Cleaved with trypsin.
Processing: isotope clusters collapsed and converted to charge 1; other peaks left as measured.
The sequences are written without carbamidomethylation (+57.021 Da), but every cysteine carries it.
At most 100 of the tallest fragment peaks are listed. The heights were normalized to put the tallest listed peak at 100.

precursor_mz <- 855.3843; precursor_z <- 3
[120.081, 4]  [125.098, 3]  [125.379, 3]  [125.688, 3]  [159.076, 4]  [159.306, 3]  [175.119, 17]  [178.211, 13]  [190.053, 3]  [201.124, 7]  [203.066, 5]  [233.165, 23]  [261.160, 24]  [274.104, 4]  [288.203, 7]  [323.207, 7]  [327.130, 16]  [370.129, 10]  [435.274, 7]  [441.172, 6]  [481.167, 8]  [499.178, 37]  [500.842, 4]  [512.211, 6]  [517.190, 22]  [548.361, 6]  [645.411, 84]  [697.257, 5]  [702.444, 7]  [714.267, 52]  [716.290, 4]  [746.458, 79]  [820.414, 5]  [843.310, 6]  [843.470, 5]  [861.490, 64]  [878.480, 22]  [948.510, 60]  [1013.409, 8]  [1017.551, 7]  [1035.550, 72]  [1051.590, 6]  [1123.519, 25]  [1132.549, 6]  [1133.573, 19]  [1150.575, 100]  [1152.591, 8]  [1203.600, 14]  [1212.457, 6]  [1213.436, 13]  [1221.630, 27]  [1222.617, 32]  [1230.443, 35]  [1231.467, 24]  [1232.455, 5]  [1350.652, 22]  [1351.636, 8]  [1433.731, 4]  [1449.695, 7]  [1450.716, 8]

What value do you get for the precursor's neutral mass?
A neutral mass of 2563.131 Da follows from (m/z − 1.00728) × 3.

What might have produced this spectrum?
GGDGTEPNDNASDLADSSDTPLFLR 0.99

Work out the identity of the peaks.
- y1, 175.119
- y2, 288.203
- y3, 435.274
- y4, 548.361
- y5, 645.411
- y5++, 323.207
- y6, 746.458
- y7, 861.490
- y8, 948.510
- y9, 1035.550
- y10, 1150.575
- y11, 1221.630
- y13, 1449.695
- b6, 517.190
- b9, 843.310
- b13, 1230.443
- y7-H2O, 843.470
- y9-H2O, 1017.551
- y10-H2O, 1132.549
- y11-H2O, 1203.600
- b5-H2O, 370.129
- b6-H2O, 499.178
- b13-H2O, 1212.457
- b13-NH3, 1213.436
- int. GT, 159.076
- int. SD, 203.066
- int. LF-CO, 233.165
- int. LF, 261.160
- int. DGT, 274.104
- int. PND, 327.130
- int. PNDN, 441.172
- int. PNDNA, 512.211
- Imm-F, 120.081

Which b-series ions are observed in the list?
b6, b9 and b13.

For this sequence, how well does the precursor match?
The deviation from the calculated m/z of 855.3843 is 0.0 ppm.